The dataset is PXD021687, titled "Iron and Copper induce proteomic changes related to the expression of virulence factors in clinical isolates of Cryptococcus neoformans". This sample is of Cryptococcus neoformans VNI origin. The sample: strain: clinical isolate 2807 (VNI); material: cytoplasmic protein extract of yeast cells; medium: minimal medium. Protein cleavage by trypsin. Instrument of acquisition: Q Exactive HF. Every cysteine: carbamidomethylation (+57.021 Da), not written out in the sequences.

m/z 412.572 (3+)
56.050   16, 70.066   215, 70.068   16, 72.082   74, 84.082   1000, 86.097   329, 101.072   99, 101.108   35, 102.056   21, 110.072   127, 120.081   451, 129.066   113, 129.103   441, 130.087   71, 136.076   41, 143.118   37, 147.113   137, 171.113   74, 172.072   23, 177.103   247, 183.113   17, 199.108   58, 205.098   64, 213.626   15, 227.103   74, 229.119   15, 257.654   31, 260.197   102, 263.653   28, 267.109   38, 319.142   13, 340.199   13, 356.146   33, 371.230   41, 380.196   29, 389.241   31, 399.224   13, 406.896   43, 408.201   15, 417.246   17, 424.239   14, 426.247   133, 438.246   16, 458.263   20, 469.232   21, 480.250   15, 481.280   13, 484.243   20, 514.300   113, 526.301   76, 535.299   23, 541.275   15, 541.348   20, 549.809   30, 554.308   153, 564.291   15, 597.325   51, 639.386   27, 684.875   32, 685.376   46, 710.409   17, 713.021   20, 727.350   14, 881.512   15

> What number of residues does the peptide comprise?
The peptide is 10 residues long.

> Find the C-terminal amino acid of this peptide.
Residue: lysine (K).

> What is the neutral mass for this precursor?
Taking the proton mass 1.00728 off the m/z and then multiplying by 3 gives 1234.694 Da.

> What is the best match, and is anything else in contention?
KPEELLHEIK (almost certain)

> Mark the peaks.
70.066 immonium P, 84.082 immonium K-NH3, 86.097 immonium L/I, 101.108 a1, 102.056 immonium E, 110.072 immonium H, 129.103 y1-H2O, 130.087 y1-NH3, 147.113 y1, 260.197 y2, 263.653 y4²⁺, 356.146 int(PEE), 371.230 y3-H2O, 380.196 int(LHE), 389.241 y3, 406.896 prec-NH3³⁺, 424.239 b7²⁺, 469.232 int(PEEL), 480.250 b8-NH3²⁺, 484.243 b4, 526.301 y4, 554.308 y9²⁺, 597.325 b5, 639.386 y5, 710.409 b6, 881.512 y7

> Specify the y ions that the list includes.
y1, y2, y3, y4, y5, y7 and y9.

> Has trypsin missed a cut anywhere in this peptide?
Missed cleavages: none.